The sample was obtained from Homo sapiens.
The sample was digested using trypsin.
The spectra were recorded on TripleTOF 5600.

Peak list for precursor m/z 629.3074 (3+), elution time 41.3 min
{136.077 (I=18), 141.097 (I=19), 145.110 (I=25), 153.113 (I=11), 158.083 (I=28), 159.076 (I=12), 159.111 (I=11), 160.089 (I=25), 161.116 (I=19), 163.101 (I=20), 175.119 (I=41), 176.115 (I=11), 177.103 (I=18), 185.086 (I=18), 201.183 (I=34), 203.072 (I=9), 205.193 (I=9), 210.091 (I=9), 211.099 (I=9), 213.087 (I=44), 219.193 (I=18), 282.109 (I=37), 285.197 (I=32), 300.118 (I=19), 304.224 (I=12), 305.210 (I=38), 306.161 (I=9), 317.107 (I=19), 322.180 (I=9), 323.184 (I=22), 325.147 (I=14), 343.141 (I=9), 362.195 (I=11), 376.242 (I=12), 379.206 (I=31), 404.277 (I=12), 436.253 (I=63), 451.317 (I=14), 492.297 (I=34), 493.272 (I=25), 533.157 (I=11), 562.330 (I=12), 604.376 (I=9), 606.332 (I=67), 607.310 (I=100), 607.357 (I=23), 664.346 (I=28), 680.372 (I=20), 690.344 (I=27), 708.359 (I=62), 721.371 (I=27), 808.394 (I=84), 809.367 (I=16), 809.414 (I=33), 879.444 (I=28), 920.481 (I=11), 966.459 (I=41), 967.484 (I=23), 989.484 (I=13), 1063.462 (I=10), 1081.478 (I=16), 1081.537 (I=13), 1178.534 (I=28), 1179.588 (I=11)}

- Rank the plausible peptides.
  1) (itraq8)-MGNTPDSASDNLGFR (prob. 99%)

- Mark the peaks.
  159.076 int SA | 175.119 y1 | 213.087 int PD | 282.109 int PDS-H2O | 300.118 int PDS | 305.210 whole tag | 317.107 int SDN | 322.180 y2 | 379.206 y3 | 436.253 b1 | 492.297 y4 | 493.272 b2 | 606.332 y5 | 607.310 b3 | 680.372 a4 | 690.344 b4-H2O | 708.359 b4 | 721.371 y6 | 808.394 y7 | 879.444 y8 | 966.459 y9 | 989.484 b7-H2O | 1063.462 y10-H2O | 1081.478 y10 | 1178.534 y11

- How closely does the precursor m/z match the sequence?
  Calculated m/z 629.3054 implies an error of +3.2 ppm.

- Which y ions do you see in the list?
  y1, y2, y3, y4, y5, y6, y7, y8, y9, y10 and y11.